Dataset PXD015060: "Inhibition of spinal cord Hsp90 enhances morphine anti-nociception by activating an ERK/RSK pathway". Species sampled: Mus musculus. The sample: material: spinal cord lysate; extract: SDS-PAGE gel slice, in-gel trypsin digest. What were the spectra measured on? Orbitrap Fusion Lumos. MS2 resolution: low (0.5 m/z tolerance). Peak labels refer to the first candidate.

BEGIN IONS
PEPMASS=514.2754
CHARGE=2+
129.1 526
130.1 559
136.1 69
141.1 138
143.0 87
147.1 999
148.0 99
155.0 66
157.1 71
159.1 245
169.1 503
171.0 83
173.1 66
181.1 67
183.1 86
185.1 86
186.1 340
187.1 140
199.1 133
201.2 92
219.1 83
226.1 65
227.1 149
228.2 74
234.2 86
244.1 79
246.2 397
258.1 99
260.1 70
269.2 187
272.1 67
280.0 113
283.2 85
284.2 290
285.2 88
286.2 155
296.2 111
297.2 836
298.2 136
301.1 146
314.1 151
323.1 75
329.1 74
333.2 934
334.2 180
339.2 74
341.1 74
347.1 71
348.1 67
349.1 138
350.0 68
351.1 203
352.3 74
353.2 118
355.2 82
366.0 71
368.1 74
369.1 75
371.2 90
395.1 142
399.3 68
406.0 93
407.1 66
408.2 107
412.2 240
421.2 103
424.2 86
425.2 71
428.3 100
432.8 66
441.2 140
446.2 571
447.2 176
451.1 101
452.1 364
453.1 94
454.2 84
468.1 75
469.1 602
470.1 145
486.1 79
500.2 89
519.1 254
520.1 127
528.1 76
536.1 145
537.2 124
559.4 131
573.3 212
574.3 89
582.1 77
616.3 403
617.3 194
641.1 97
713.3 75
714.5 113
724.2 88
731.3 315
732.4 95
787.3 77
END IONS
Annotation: 147.1 = y1+ +K | 246.2 = y2+ +V | 333.2 = y3+ +S | 446.2 = y4+ +L | 559.4 = y5+ +L | 616.3 = y6+ +G | 731.3 = y7+ +D | 169.1 = b2+ +(-nh3)-QG | 297.2 = b3+ +Q | 412.2 = b4+ +D | 469.1 = b5+ +G | 582.1 = b6+ +L | 129.1 = y1-H2O+ | 428.3 = y4-H2O+ | 280.0 = b3-NH3+ | 395.1 = b4-NH3+ | 451.1 = b5-H2O+ | 141.1 = a2+ | 269.2 = a3+ | 447.2 = y4+ iso1 | 470.1 = b5+ iso1 | 617.3 = y6+ iso1 | 732.4 = y7+ iso1
Leading candidate: (-nh3)-QGQDGLLSVK, 0.99
Modified residues: ammonia loss on the N-terminus | Elemental formula: C44H74N12O16 | Calculated monoisotopic mass: 1026.5346 Da | Mass error: +1.6 ppm | Share of listed intensity explained: 47% | Backbone bonds with an ion: 8 of 9 | Protein match: Endoplasmic reticulum resident protein 29 (Erp29, P57759) | Protein's organism: Mus musculus | Precursor neutral mass: 1026.536 Da